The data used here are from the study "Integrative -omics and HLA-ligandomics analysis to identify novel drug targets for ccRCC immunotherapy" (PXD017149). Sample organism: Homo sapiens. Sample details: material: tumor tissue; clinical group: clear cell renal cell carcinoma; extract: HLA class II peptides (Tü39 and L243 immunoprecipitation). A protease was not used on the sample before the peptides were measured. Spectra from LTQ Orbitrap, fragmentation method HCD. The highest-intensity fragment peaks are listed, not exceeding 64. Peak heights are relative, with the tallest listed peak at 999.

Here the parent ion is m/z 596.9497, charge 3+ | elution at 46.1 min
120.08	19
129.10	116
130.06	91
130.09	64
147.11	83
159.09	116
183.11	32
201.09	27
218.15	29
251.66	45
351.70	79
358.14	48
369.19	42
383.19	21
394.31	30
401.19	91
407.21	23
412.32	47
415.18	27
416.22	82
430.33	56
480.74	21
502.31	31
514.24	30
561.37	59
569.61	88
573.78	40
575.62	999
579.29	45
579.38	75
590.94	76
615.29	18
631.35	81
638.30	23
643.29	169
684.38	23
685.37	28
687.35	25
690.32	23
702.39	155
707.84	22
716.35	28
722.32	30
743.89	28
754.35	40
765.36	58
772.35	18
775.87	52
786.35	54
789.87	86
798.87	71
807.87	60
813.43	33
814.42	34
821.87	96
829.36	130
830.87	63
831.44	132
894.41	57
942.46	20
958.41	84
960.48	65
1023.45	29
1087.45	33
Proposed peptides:
1) [-17.0265]-QVM[+15.9949]REWEEAERQAK, probability 99%
Mods: cyclisation to pyroglutamate on the N-terminus and oxidation on M3 | Precursor error: +0.7 ppm | Explained intensity: 73% | Backbone bonds with an ion: 12 of 13 | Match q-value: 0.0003 | Source protein: Amyloid-beta precursor protein (APP, P05067) | Protein positions: 408-421 | Taxon: Homo sapiens | Order taken from the database: Q1-V2
Peaks accounted for:
120.08	19 unknown
129.10	116 y1-H2O
130.06	91 unknown
130.09	64 y1-NH3
147.11	83 y1
159.09	116 immonium W
183.11	32 a2
201.09	27 int EA
218.15	29 y2
251.66	45 y4²⁺
351.70	79 y6²⁺
358.14	48 b3
369.19	42 unknown
383.19	21 unknown
394.31	30 unknown
401.19	91 unknown
407.21	23 y7-H2O²⁺
412.32	47 unknown
415.18	27 b6²⁺
416.22	82 y7²⁺
430.33	56 unknown
480.74	21 y8²⁺
502.31	31 y4
514.24	30 b4
561.37	59 unknown
569.61	88 unknown
573.78	40 y9²⁺
575.62	999 precursor-CH4SO³⁺
579.29	45 b5-CH4SO
579.38	75 unknown
590.94	76 precursor-H2O³⁺
615.29	18 a5
631.35	81 y5
638.30	23 y10²⁺
643.29	169 b5
684.38	23 y6-H2O
685.37	28 unknown
687.35	25 unknown
690.32	23 unknown
702.39	155 y6
707.84	22 y11-NH3²⁺
716.35	28 y11²⁺
722.32	30 b11²⁺
743.89	28 unknown
754.35	40 unknown
765.36	58 b6-CH4SO
772.35	18 unknown
775.87	52 unknown
786.35	54 b12²⁺
789.87	86 y12²⁺
798.87	71 unknown
807.87	60 unknown
813.43	33 y7-H2O
814.42	34 unknown
821.87	96 b13²⁺
829.36	130 b6
830.87	63 unknown
831.44	132 unknown
894.41	57 b7-CH4SO
942.46	20 y8-H2O
958.41	84 b7
960.48	65 y8
1023.45	29 b8-CH4SO
1087.45	33 b8